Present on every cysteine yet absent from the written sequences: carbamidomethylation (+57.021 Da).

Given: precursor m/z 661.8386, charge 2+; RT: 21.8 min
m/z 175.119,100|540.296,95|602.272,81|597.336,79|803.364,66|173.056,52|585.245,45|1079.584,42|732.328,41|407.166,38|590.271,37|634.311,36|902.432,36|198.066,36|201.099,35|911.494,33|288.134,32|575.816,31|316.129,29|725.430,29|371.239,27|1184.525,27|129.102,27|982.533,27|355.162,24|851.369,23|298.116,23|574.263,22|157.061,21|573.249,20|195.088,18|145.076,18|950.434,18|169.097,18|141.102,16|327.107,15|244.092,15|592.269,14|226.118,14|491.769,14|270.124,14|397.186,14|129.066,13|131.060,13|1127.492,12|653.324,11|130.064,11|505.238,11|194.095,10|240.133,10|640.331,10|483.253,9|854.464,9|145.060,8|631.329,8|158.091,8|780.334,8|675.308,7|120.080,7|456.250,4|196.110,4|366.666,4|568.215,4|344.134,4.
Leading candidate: [Carbamyl]-EAPAGEKPEPVR (high)
Formula: C56H91N17O20
Error: +0.0 ppm
Explained intensity: 40%
Bond coverage: 8 of 11
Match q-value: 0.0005
Neutral mass: 1321.663 Da
Identified fragments: 175.119: y1, 371.239: y3, 597.336: y5, 725.430: y6, 911.494: y8, 456.250: y8 2+, 982.533: y9, 491.769: y9 2+, 1079.584: y10, 540.296: y10 2+, 575.816: y11 2+, 173.056: b1, 244.092: b2, 158.091: y1-NH3, 483.253: y4-NH3, 355.162: b7-NH3 2+, 145.060: a1, 653.324: precursor-NH3 2+, 226.118: int(PAG), 240.133: int(APA)

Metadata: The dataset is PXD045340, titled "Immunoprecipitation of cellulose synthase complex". Sampled organism(s): Arabidopsis thaliana. Conditions of this sample: material: seedlings; genotype: expressing LTi6b-GFP; treatment: control bait LTi6b-GFP; time: 10 days old; extract: GFP-Trap immunoprecipitation, on-bead trypsin digest. The proteins were cleaved with trypsin. Peptides were fragmented with HCD and the spectra were recorded on Q Exactive.